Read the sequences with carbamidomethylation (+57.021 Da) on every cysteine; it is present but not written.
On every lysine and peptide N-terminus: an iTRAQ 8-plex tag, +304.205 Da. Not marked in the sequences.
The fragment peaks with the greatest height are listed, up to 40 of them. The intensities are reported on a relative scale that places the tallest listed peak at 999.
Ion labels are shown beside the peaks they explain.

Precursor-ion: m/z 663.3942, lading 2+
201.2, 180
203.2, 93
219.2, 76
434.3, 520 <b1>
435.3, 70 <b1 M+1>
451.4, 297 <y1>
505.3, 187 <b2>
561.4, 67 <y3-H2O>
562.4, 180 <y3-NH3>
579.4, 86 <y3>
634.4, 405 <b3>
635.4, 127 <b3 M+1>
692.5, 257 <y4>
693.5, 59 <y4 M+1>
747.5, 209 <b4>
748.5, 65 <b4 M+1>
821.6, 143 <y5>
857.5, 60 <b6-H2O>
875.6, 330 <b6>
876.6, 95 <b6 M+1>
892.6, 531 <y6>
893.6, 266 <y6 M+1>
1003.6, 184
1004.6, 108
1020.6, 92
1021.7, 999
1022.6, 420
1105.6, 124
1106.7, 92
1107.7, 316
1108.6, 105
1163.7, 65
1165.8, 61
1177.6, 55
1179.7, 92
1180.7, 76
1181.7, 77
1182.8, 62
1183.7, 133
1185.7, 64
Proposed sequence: EAELGAK
Reliability: confident, 98%
Mods: only the fixed ones | Molecular formula: C44[13C]14H100N14[15N]2O18 | Calculated mass: 1324.7812 Da | Intensity explained: 53% | Backbone bonds with an ion: 5 of 6 | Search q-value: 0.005 | Neutral mass: 1324.774 Da | Order taken from the database: G5-A6

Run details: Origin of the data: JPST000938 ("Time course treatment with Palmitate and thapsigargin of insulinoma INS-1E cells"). Sample origin: Rattus rattus. Sample details: material: INS-1E insulinoma cells; strain: INS-1E. The peptides result from digestion with trypsin. Fragmentation by CID; spectra measured on LTQ Orbitrap Velos. The fragment scans are low resolution (about ±0.5 m/z).